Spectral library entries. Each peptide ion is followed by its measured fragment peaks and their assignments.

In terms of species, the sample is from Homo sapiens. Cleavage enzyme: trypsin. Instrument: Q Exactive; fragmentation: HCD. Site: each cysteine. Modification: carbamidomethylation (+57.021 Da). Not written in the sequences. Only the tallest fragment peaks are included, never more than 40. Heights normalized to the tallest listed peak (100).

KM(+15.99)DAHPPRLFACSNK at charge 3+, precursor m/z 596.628
110.071 18 imm H
129.102 100 y1-H2O
130.086 15 y1-NH3
147.113 21 y1
195.113 6 int PP
209.103 8 int AH
212.139 11 b2-CH4SO
226.118 13
255.145 7
261.155 10 y2
324.129 8 int DAH
407.167 7
471.165 8 int M(+15.99)DAH
507.267 7
535.262 25 b5-CH4SO
553.298 7
569.619 26
575.294 54 precursor-CH4SO+++
579.294 9
586.797 12 y10-NH3++
590.951 33 precursor-NH3+++
599.259 16 b5
663.840 17 y11++
699.358 17 y12++
748.358 8 y13-NH3++
755.353 6 b13-H2O++
756.346 7
756.871 36 y13++
780.368 7
789.383 12
789.878 26
798.389 38 y14-CH4SO++
821.382 10 b14++
821.879 17 y14-NH3++
830.388 29 y14++
1043.508 13
1044.496 19
1061.521 8
1172.589 9 y10-NH3
1189.612 37 y10
Estimated confidence: firm

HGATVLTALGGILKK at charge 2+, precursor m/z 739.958
101.071 58
110.072 90 imm H
129.102 100 y1-H2O
130.086 22 y1-NH3
136.075 22
147.113 41 y1
175.119 43
195.088 56 b2
197.129 36
215.139 56
225.123 22
228.134 39 int LGG
243.134 25
248.114 21 b3-H2O
258.108 41
266.125 25 b3
275.208 22 y2
353.181 42
403.230 26
466.240 23 b5
600.309 75
606.336 23
675.907 28
730.951 41 precursor-H2O++
731.854 29
748.441 28
749.443 31
880.426 93
900.586 29 y9
978.535 34 b11
1013.668 43 y10
1077.505 34
1091.620 29 b12
1204.709 23 b13
1210.665 33
1211.667 56
1213.803 34
1284.824 28 y13
1305.616 36
1341.846 40 y14
Estimated confidence: firm

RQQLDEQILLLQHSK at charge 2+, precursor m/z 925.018
102.777 21
102.833 19
110.071 47 imm H
129.102 15 y1-H2O
225.098 14 int HS
234.145 13 y2
276.101 8
353.193 19 y3-H2O
371.203 66 y3
389.186 10
481.251 15 y4-H2O
482.234 17 y4-NH3
499.262 23 y4
506.264 19 b8++
562.806 32 b9++
612.346 27 y5
619.349 19 b10++
641.335 43 b5
725.429 17 y6
770.377 10 b6
786.453 11
808.448 28 b13++
829.456 8
838.525 12
843.458 9 b14-NH3++
851.964 36 b14++
860.967 20
898.427 16
907.502 12
916.012 65 precursor-H2O++
916.509 94 precursor-NH3++
1011.519 32 b8
1124.605 41 b9
1208.698 16 y10
1209.696 18 a10
1237.689 49 b10
1322.780 19 a11
1350.774 60 b11
1450.836 18 a12
1478.830 100 b12
Estimated confidence: firm

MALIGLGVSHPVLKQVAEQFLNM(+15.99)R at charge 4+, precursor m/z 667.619
102.055 13 imm E
104.053 41 imm M
110.072 12 imm H
120.081 26 imm F
129.102 50
130.069 19
143.118 15 int IG-CO
171.113 14 int IG
175.090 67 a2
175.119 13 y1
199.181 39 int LI-CO
203.085 100 b2
227.175 12 int LI
228.134 13 int QV
240.134 16
316.169 55 b3
436.197 16 y3
549.279 16 y4
551.292 16
632.351 12 y5-CH4SO
664.371 13
696.349 24 y5
747.068 13 y20+++
747.408 24 y20+++ isotope
760.409 14 y6-CH4SO
812.962 14 y14-CH4SO++
824.403 19 y6
844.962 23 y14++
845.461 27 y14++ isotope
860.501 11
889.448 17 y7-CH4SO
953.448 25 y7
957.503 12
960.485 28 y8-CH4SO
1024.486 33 y8
1035.051 12 y18++
1059.551 12 y9-CH4SO
1088.099 11 y20-CH4SO++
1120.102 13 y20++
1123.553 15 y9
Estimated confidence: firm